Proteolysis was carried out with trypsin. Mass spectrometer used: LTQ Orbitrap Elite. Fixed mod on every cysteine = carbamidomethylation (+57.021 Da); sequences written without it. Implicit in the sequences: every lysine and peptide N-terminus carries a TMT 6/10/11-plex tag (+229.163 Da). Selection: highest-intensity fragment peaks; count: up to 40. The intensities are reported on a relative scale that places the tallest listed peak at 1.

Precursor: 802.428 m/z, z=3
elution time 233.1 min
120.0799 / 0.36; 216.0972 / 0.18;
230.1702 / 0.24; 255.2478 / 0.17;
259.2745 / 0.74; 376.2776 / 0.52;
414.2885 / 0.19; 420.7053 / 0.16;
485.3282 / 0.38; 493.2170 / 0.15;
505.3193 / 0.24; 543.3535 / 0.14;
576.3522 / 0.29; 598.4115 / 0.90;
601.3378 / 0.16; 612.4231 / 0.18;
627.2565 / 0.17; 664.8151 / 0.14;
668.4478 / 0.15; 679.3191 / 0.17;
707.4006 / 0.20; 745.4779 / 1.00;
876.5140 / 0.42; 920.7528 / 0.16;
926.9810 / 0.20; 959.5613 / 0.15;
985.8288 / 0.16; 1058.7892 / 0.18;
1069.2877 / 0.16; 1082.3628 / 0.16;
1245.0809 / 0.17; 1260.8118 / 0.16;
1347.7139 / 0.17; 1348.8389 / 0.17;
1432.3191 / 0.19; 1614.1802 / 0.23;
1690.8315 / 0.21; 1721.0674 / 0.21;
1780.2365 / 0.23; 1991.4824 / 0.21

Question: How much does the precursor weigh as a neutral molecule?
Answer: Result 2404.262 Da; calc: (m/z − 1.00728) × 3.

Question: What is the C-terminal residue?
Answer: Lysine (K)

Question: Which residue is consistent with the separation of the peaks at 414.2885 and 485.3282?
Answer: The peaks are 71.0397 apart, matching alanine (A) with residue mass 71.0371.

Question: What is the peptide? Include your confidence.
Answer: ALALFMM(ox)EFSQAIMAEK
Conf.: probable

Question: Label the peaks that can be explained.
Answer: 376.2776 y1+, 505.3193 y2+, 576.3522 y3+, 707.4006 y4+, 414.2885 b2+, 485.3282 b3+, 598.4115 b4+, 745.4779 b5+, 876.5140 b6+, 959.5613 b7-CH4SO+, 216.0972 internal-SQ, 120.0799 F immonium, 230.1702 whole tag

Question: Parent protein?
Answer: Uncharacterized protein (MGAL_10B055462, A0A8B6GZE3), residues 242 to 258.

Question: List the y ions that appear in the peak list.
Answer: y1, y2, y3 and y4.

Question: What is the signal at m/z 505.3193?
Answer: Identity of m/z 505.3193: y2+ - the last 2 residues (EK), charge 1+.

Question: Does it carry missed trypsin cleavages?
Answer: Missed cleavages: none.